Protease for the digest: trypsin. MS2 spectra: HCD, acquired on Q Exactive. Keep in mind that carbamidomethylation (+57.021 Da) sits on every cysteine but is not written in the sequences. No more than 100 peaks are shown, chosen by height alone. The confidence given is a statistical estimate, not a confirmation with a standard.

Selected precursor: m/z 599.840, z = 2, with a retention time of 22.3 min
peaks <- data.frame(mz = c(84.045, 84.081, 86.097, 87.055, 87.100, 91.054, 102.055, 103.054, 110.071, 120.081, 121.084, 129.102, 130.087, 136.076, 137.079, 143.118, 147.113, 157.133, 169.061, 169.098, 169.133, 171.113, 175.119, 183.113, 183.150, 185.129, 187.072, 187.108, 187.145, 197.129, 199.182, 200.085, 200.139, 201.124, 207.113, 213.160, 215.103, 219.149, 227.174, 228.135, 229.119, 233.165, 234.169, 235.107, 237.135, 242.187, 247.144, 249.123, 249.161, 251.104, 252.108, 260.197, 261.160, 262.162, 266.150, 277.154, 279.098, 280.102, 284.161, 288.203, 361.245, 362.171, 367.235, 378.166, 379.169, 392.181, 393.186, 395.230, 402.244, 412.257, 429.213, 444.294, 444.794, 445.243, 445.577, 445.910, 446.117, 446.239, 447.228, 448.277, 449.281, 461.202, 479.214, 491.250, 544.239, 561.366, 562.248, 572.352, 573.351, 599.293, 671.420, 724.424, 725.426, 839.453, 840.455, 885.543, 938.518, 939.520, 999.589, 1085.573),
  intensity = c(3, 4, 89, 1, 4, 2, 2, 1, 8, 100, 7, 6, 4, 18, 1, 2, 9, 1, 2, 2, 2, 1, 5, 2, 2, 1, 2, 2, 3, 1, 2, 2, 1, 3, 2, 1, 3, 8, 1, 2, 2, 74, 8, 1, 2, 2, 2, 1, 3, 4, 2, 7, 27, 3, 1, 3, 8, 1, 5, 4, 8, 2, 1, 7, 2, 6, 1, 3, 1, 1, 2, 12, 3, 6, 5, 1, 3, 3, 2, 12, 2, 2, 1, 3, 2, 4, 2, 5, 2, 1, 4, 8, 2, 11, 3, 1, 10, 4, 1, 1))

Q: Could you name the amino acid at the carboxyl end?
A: K = lysine.

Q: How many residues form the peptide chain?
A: It has 10 residues.

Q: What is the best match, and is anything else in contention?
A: LFVDYLSTLK (99%)

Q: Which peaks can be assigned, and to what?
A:
- immonium K-NH3, 84.081
- immonium L/I, 86.097
- immonium L/I iso1, 87.100
- immonium F, 120.081
- immonium F iso1, 121.084
- y_1-H2O, 129.102
- y_1-NH3, 130.087
- immonium Y, 136.076
- immonium Y iso1, 137.079
- y_1, 147.113
- internal LS-H2O, 183.113
- internal VD-CO, 187.108
- internal LS, 201.124
- internal VD, 215.103
- internal FV-CO, 219.149
- a_2, 233.165
- a_2 iso1, 234.169
- y_2-H2O, 242.187
- internal FV, 247.144
- internal YL-CO, 249.161
- internal DY-CO, 251.104
- y_2, 260.197
- b_2, 261.160
- b_2 iso1, 262.162
- internal YL, 277.154
- internal DY, 279.098
- internal DY iso1, 280.102
- y_3, 361.245
- internal FVD, 362.171
- internal VDY, 378.166
- internal VDY iso1, 379.169
- internal DYL, 392.181
- internal DYL iso1, 393.186
- y_4, 448.277
- y_4 iso1, 449.281
- internal DYLS, 479.214
- internal VDYL, 491.250
- y_5, 561.366
- y_6, 724.424
- y_6 iso1, 725.426
- y_7, 839.453
- y_7 iso1, 840.455
- y_8, 938.518
- y_8 iso1, 939.520

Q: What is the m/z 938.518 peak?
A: m/z 938.518 is assigned as y_8, that is, the last 8 residues (VDYLSTLK), charge 1+.

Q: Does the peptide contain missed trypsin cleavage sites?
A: The peptide contains none.

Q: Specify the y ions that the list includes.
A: y1, y2, y3, y4, y5, y6, y7 and y8.